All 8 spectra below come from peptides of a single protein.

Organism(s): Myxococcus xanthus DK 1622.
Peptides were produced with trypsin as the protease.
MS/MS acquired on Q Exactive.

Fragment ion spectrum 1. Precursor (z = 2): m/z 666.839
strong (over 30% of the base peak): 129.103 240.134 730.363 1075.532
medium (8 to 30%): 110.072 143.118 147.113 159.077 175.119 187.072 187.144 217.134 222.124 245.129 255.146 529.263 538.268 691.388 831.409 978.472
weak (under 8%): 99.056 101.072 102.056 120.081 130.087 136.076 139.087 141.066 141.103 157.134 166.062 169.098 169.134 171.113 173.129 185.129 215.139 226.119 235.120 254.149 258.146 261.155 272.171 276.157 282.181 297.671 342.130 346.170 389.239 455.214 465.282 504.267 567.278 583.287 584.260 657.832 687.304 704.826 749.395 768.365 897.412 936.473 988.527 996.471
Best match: EKPFTPEDLEK
Reliability: secure
Runners-up: none in contention
Matched peaks: 102.056 = a1, 120.081 = imm(F), 129.103 = y1-H2O, 130.087 = y1-NH3, 147.113 = y1, 240.134 = b2-H2O, 258.146 = b2, 276.157 = y2, 342.130 = int PED, 389.239 = y3, 455.214 = int PEDL, 504.267 = y4, 529.263 = b9++, 538.268 = y9++, 584.260 = int PEDLE, 657.832 = prec-H2O++, 687.304 = int PFTPED, 730.363 = y6, 831.409 = y7, 978.472 = y8, 1075.532 = y9

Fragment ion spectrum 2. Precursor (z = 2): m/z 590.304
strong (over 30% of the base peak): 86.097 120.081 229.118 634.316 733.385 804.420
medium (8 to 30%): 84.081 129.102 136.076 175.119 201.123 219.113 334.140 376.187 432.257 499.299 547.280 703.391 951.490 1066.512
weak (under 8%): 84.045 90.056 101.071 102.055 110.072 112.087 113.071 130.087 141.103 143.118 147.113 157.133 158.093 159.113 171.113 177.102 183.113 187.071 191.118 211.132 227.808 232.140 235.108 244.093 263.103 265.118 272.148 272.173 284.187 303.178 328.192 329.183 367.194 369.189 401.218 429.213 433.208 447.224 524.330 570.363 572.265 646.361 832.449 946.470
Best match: IDFAVSDSIGR
Reliability: secure
Runners-up: none in contention
Matched peaks: 86.097 = imm(L/I), 112.087 = imm(R-NH3), 120.081 = imm(F), 143.118 = int AV-CO, 158.093 = y1-NH3, 171.113 = int AV, 175.119 = y1, 191.118 = int FA-CO, 201.123 = a2, 219.113 = int FA, 229.118 = b2, 232.140 = y2, 235.108 = int DF-CO, 263.103 = int DF, 334.140 = int DFA, 367.194 = y7++, 376.187 = b3, 429.213 = b4-H2O, 432.257 = y4, 433.208 = int DFAV, 447.224 = b4, 547.280 = y5, 634.316 = y6, 733.385 = y7, 804.420 = y8, 951.490 = y9, 1066.512 = y10

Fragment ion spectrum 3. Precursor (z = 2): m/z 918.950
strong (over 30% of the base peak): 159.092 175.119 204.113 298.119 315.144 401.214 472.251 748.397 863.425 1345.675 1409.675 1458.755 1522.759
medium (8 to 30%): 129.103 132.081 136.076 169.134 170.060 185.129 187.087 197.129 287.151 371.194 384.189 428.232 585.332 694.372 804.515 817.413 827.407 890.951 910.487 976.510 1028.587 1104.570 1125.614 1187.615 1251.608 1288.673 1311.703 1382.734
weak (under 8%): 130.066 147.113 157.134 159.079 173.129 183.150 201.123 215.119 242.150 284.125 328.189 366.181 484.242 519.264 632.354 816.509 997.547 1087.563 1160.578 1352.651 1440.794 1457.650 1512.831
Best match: WQLGTM[Oxidation]QLDYLAPER
Reliability: secure
Runners-up: none in contention
Matched peaks: 136.076 = imm(Y), 157.134 = int LA-CO, 159.092 = imm(W), 175.119 = y1, 185.129 = int LA, 242.150 = int QL, 287.151 = a2, 298.119 = b2-NH3, 315.144 = b2, 384.189 = y3-NH3, 401.214 = y3, 428.232 = b3, 472.251 = y4, 585.332 = y5, 748.397 = y6, 863.425 = y7, 976.510 = y8, 1104.570 = y9, 1251.608 = y10, 1345.675 = y12-CH4SO, 1352.651 = y11, 1409.675 = y12, 1458.755 = y13-CH4SO, 1522.759 = y13

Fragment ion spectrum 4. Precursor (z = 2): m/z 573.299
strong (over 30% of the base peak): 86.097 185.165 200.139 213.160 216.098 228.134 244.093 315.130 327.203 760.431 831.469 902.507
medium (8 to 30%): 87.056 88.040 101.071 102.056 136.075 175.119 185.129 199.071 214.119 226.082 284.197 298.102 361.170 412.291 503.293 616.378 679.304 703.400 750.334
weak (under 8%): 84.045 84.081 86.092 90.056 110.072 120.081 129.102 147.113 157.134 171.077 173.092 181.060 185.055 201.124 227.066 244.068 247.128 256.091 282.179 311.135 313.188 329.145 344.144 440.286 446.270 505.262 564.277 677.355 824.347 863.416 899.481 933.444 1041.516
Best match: NEAAGSLGGLTR
Reliability: secure
Runners-up: none in contention
Matched peaks: 84.045 = imm(E-H2O), 86.097 = imm(L/I), 87.056 = a1, 102.056 = imm(E), 175.119 = y1, 201.124 = int SL, 216.098 = a2, 226.082 = b2-H2O, 227.066 = b2-NH3, 228.134 = int LGG, 244.093 = b2, 298.102 = b3-NH3, 315.130 = b3, 329.145 = int EAAG, 446.270 = y4, 503.293 = y5, 616.378 = y6, 760.431 = y8, 831.469 = y9, 902.507 = y10
Probable second peptide in the scan: ALVLADGSTSGR, 2+, precursor 573.81. Ions: 185.129 = b2, 284.197 = b3, 564.277 = y6, 679.304 = y7, 750.334 = y8

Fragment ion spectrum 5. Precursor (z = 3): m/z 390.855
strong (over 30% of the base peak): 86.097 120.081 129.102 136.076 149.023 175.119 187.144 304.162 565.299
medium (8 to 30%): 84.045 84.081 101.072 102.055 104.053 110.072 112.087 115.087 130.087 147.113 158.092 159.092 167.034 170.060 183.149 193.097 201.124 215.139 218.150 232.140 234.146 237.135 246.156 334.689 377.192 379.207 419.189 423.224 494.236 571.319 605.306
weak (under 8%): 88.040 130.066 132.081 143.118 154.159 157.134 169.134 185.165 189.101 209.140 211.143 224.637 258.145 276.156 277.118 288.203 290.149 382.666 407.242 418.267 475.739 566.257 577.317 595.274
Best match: GYRVEFDER
Reliability: secure
Runners-up: none in contention
Matched peaks: 84.045 = imm(E-H2O), 88.040 = imm(D), 102.055 = imm(E), 112.087 = imm(R-NH3), 120.081 = imm(F), 136.076 = imm(Y), 158.092 = y1-NH3, 175.119 = y1, 189.101 = b3++, 193.097 = a2, 304.162 = y2, 377.192 = b3, 419.189 = y3, 475.739 = y7++, 566.257 = y4, 605.306 = b5

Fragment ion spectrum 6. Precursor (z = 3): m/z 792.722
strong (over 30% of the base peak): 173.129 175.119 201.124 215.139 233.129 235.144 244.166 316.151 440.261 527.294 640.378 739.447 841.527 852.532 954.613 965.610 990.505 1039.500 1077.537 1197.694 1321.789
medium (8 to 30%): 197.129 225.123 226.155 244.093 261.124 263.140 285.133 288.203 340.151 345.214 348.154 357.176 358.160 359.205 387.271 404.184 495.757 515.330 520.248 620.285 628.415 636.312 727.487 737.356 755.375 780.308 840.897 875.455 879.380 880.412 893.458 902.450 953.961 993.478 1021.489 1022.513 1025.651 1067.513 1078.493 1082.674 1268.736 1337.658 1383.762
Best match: ELDLFHFHPYSPGSAFWTPK
Reliability: secure
Runners-up: none in contention
Matched peaks: 215.139 = a2, 225.123 = b2-H2O, 226.155 = y2-H2O, 244.166 = y2, 340.151 = b3-H2O, 345.214 = y3, 348.154 = int PYS, 358.160 = b3, 495.757 = y9++, 520.248 = b8++, 737.356 = b6-H2O, 755.375 = b6, 840.897 = b15-H2O++, 875.455 = y8-H2O, 893.458 = y8, 902.450 = b7, 990.505 = y9, 1021.489 = b8-H2O, 1039.500 = b8, 1067.513 = y18++, 1077.537 = y10, 1337.658 = y12
Probable second peptide in the scan: YVGGELILVLSPPAR, 2+, precursor 792.46. Ions: 175.119 = y1, 263.140 = b2, 440.261 = y4, 527.294 = y5, 640.378 = y6, 739.447 = y7, 852.532 = y8, 965.610 = y9, 1321.789 = y13

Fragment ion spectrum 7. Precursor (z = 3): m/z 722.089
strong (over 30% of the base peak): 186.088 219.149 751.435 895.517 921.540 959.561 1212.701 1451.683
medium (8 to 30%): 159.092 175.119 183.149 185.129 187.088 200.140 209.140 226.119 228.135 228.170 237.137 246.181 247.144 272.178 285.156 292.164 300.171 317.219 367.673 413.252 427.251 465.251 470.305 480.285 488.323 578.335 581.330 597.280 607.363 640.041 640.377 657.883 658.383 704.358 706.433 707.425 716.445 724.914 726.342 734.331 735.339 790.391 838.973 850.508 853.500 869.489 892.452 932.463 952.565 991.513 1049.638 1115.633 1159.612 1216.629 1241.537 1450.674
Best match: FVKLLDHVYKAVGLTYAVK
Reliability: secure
Runners-up: none in contention
Matched peaks: 200.140 = int KA, 209.140 = int HV-CO, 219.149 = a2, 228.135 = int AVG, 228.170 = y2-H2O, 237.137 = int HV, 246.181 = y2, 247.144 = b2, 292.164 = int YK, 317.219 = y3, 427.251 = b7++, 480.285 = y4, 488.323 = b4, 581.330 = y5, 640.041 = y17+++, 640.377 = y17+++ iso1, 657.883 = b11++, 658.383 = b11++ iso1, 707.425 = b12++, 716.445 = b6, 724.914 = y13++, 751.435 = y7, 838.973 = y15++, 850.508 = y8, 853.500 = b7, 895.517 = y16++, 921.540 = y9, 952.565 = b8, 959.561 = y17++, 1049.638 = y10, 1115.633 = b9, 1212.701 = y11

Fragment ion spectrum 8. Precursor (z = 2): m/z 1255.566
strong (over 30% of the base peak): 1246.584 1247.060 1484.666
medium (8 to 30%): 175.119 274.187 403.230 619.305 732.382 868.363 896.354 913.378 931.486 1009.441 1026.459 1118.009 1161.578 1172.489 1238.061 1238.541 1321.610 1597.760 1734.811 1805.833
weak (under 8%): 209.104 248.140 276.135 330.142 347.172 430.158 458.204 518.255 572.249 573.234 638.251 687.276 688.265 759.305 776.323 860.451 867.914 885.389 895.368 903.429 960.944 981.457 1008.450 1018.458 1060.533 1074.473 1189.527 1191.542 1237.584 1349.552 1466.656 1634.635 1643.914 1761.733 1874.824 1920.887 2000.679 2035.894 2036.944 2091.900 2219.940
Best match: QFAQDDAHIYC[Carbamidomethyl]TEAQITDEVR
Reliability: secure
Runners-up: none in contention
Matched peaks: 175.119 = y1, 209.104 = int AH, 248.140 = a2, 274.187 = y2, 276.135 = b2, 330.142 = b3-NH3, 347.172 = b3, 403.230 = y3, 430.158 = int AQDD, 458.204 = b4-NH3, 518.255 = y4, 572.249 = b5-H2O, 573.234 = b5-NH3, 619.305 = y5, 687.276 = b6-H2O, 688.265 = b6-NH3, 732.382 = y6, 759.305 = b7-NH3, 776.323 = b7, 860.451 = y7, 867.914 = y14++, 885.389 = a8, 895.368 = b8-H2O, 896.354 = b8-NH3, 903.429 = y15++, 913.378 = b8, 931.486 = y8, 960.944 = y16++, 1008.450 = b9-H2O, 1009.441 = b9-NH3, 1018.458 = y17++, 1026.459 = b9, 1060.533 = y9, 1118.009 = y19++, 1161.578 = y10, 1172.489 = b10-NH3, 1189.527 = b10, 1191.542 = y20++, 1247.060 = prec-NH3++, 1321.610 = y11, 1349.552 = b11, 1466.656 = y12-H2O, 1484.666 = y12, 1597.760 = y13, 1734.811 = y14, 1761.733 = b15-NH3, 1805.833 = y15, 1874.824 = b16-NH3, 1920.887 = y16, 2035.894 = y17, 2219.940 = b19-NH3

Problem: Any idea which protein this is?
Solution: Threonine--tRNA ligase (thrS, Q1D6E3).

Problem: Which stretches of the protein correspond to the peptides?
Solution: EKPFTPEDLEK (113-123), ELDLFHFHPYSPGSAFWTPK (255-274), NEAAGSLGGLTR (372-383), QFAQDDAHIYCTEAQITDEVR (386-406), FVKLLDHVYKAVGLTYAVK (408-426), IDFAVSDSIGR (473-483), WQLGTMQLDYLAPER (485-499), GYRVEFDER (573-581).

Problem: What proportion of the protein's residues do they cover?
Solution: Covered residues: 118/642 (18%).